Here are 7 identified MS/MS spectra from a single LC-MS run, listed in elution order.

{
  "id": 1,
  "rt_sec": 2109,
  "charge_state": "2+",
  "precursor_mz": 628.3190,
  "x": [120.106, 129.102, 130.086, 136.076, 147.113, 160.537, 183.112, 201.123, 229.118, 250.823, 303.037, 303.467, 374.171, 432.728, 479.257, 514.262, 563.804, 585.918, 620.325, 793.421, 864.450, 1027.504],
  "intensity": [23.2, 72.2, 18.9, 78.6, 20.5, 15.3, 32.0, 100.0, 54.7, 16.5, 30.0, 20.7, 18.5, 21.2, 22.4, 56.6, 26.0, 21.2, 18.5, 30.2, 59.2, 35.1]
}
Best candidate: EVYAGEKAFNK
Posterior probability: 99%
Other contenders: n/a
Modifications: none
Matched intensity: 78%
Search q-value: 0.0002
Protein: Isocitrate dehydrogenase [NADP] (BATR1942_12350, A0ABM5M049)
Taxon: Bacillus atrophaeus
Labelled peaks: 129.102 = y1-H2O; 130.086 = y1-NH3; 136.076 = imm Y; 147.113 = y1; 201.123 = a2; 229.118 = b2; 374.171 = b3-H2O; 432.728 = y8(2+); 479.257 = y4; 514.262 = y9(2+); 563.804 = y10(2+); 793.421 = y7; 864.450 = y8; 1027.504 = y9

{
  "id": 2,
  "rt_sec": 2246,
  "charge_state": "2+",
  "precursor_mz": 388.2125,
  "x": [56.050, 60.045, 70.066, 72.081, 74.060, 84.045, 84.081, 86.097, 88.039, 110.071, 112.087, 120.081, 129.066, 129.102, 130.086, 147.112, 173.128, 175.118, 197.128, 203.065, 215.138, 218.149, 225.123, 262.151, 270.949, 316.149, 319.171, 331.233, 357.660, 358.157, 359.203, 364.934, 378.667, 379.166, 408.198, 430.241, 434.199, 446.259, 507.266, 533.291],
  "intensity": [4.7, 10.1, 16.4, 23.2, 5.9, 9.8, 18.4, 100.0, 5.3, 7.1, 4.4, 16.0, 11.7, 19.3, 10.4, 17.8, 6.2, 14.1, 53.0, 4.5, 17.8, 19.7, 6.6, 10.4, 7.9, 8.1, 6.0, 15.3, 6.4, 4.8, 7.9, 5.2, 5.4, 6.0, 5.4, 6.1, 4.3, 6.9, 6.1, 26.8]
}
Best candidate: EISDLAK
Posterior probability: 99%
Other contenders: n/a
Modifications: none
Matched intensity: 55%
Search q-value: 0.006
Protein: Dihydrolipoamide acetyltransferase component of pyruvate dehydrogenase complex (BATR1942_10320, A0ABM5LYI3)
Taxon: Bacillus atrophaeus
Labelled peaks: 60.045 = imm S; 84.045 = imm E-H2O; 84.081 = imm K-NH3; 86.097 = imm L/I; 88.039 = imm D; 129.102 = y1-H2O; 130.086 = y1-NH3; 147.112 = y1; 203.065 = internal SD; 215.138 = a2; 218.149 = y2; 225.123 = b2-H2O; 316.149 = internal ISD; 331.233 = y3; 446.259 = y4; 533.291 = y5

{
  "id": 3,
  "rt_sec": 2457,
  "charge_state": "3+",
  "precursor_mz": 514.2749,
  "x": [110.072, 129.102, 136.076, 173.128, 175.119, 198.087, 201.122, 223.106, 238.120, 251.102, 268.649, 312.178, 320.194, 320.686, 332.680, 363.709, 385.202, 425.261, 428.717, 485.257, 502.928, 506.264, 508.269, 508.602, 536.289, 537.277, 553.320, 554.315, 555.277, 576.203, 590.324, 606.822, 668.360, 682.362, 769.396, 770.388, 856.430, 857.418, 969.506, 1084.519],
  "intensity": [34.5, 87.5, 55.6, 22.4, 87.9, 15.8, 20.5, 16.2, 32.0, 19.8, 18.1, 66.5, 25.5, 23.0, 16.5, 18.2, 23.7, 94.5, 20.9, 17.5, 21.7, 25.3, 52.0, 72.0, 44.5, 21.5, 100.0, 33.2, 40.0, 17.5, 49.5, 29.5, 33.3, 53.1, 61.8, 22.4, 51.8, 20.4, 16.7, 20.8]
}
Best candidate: QSIKDISSEQLHR
Posterior probability: 99%
Other contenders: n/a
Modifications: none
Matched intensity: 66%
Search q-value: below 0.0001
Protein: Short chain dehydrogenase (BATR1942_20815, A0ABN3ZJG4)
Taxon: Bacillus atrophaeus
Labelled peaks: 110.072 = imm H; 173.128 = internal SI-CO; 175.119 = y1; 198.087 = b2-H2O; 201.122 = internal SI; 268.649 = y4-NH3(2+); 312.178 = y2; 332.680 = y5-H2O(2+); 385.202 = y6(2+); 425.261 = y3; 428.717 = y7(2+); 485.257 = y8(2+); 508.269 = p-H2O(3+); 508.602 = p-NH3(3+); 536.289 = y4-NH3; 553.320 = y4; 555.277 = b5-NH3; 606.822 = y10(2+); 668.360 = b6-NH3; 682.362 = y5; 769.396 = y6; 856.430 = y7; 969.506 = y8

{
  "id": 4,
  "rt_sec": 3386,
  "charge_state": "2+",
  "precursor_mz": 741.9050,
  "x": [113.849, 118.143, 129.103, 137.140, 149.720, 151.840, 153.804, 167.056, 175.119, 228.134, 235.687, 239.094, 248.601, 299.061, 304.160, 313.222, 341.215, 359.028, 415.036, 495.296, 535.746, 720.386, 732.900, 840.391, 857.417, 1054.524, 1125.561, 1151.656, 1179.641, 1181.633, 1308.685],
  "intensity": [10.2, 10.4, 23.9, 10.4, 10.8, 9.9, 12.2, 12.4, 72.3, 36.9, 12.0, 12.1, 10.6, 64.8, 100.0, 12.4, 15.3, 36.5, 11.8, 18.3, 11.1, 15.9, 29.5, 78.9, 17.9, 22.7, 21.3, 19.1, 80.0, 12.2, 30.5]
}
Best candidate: GGLIATLPGRNEER
Posterior probability: 90%
Other contenders: n/a
Modifications: none
Matched intensity: 64%
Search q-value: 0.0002
Protein: Endoglucanase (BATR1942_02720, A0ABM5LUB2)
Taxon: Bacillus atrophaeus
Labelled peaks: 175.119 = y1; 228.134 = b3; 304.160 = y2; 313.222 = a4; 341.215 = b4; 495.296 = b6-H2O; 732.900 = p-H2O(2+); 840.391 = y7-NH3; 857.417 = y7; 1054.524 = y9-NH3; 1125.561 = y10-NH3; 1179.641 = b12; 1308.685 = b13

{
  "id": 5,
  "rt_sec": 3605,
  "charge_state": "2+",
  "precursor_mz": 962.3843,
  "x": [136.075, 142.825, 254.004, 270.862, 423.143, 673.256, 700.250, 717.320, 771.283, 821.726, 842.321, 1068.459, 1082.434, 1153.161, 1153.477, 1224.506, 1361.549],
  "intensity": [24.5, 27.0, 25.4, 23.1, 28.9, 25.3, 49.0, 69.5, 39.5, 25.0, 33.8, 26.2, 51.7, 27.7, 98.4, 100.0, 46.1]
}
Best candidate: GVC(cam)DMHAASYDYSYER
Posterior probability: 90%
Other contenders: n/a
Modifications: carbamidomethylation on C3
Matched intensity: 71%
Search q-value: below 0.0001
Protein: Amidohydrolase (BATR1942_02665, A0ABN3Z694)
Taxon: Bacillus atrophaeus
Labelled peaks: 136.075 = imm Y; 700.250 = b6; 717.320 = y5; 771.283 = b7; 842.321 = b8; 1082.434 = y8; 1153.477 = y9; 1224.506 = y10; 1361.549 = y11

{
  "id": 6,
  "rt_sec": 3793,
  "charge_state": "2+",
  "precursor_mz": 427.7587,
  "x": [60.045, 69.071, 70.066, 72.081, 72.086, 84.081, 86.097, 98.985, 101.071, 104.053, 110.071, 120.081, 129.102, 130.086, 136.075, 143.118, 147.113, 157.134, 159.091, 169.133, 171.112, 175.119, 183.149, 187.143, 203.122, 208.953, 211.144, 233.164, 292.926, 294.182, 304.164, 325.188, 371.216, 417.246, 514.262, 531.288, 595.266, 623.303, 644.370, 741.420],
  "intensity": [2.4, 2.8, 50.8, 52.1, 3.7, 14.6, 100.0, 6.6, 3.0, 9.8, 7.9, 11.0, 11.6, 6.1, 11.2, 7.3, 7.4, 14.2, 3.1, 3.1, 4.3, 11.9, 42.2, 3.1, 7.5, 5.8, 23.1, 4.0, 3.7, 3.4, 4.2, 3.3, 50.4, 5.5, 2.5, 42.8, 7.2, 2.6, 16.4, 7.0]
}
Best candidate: LPINIER
Posterior probability: 99%
Other contenders: n/a
Modifications: none
Matched intensity: 62%
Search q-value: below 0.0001
Protein: histidine kinase (BATR1942_12335, A0ABM5LZR2)
Taxon: Bacillus atrophaeus
Labelled peaks: 70.066 = imm P; 86.097 = imm L/I; 175.119 = y1; 183.149 = a2; 211.144 = b2; 304.164 = y2; 325.188 = internal PIN; 371.216 = y6(2+); 417.246 = y3; 514.262 = y4-NH3; 531.288 = y4; 644.370 = y5; 741.420 = y6

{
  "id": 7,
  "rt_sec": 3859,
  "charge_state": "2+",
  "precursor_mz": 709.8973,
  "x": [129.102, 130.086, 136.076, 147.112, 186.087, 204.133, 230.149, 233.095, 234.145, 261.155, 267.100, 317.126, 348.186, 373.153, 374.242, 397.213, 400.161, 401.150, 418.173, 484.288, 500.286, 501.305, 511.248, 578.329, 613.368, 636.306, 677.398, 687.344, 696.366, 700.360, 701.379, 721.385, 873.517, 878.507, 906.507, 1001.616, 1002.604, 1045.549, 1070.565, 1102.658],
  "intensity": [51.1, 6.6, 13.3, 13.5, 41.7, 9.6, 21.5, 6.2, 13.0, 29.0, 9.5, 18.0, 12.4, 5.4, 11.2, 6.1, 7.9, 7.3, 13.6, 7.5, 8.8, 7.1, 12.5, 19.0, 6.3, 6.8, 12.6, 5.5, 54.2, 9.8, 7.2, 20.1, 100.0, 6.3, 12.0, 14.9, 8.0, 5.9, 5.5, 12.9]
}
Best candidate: ANMTKPVVGFIGGK
Posterior probability: 99%
Other contenders: n/a
Modifications: none
Matched intensity: 67%
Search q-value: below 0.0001
Protein: Succinate--CoA ligase [ADP-forming] subunit alpha (sucD, A0ABM5LWL2)
Taxon: Bacillus atrophaeus
Labelled peaks: 129.102 = y1-H2O; 130.086 = y1-NH3; 147.112 = y1; 186.087 = b2; 204.133 = y2; 230.149 = internal TK; 233.095 = internal MT; 261.155 = y3; 317.126 = b3; 374.242 = y4; 400.161 = b4-H2O; 401.150 = b4-NH3; 418.173 = b4; 500.286 = internal PVVGF; 501.305 = y10(2+); 578.329 = y6; 613.368 = internal PVVGFI; 677.398 = y7; 701.379 = p-NH3(2+); 873.517 = y9; 1001.616 = y10; 1045.549 = b10; 1102.658 = y11
Probable co-eluting peptide: RDVLPDPIYNSK/2 at m/z 708.88, with 234.145 = y2; 348.186 = y3; 484.288 = b4; 511.248 = y4; 696.366 = b6; 721.385 = y6; 906.507 = b8

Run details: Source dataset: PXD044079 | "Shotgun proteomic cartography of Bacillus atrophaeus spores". Sample source (organism): Bacillus atrophaeus ATCC 9372. Recorded for this sample: strain: ATCC 9372; material: spores; extract: SDS-PAGE single band, trypsin digest. Cleavage enzyme: trypsin. Which instrument? Q Exactive HF.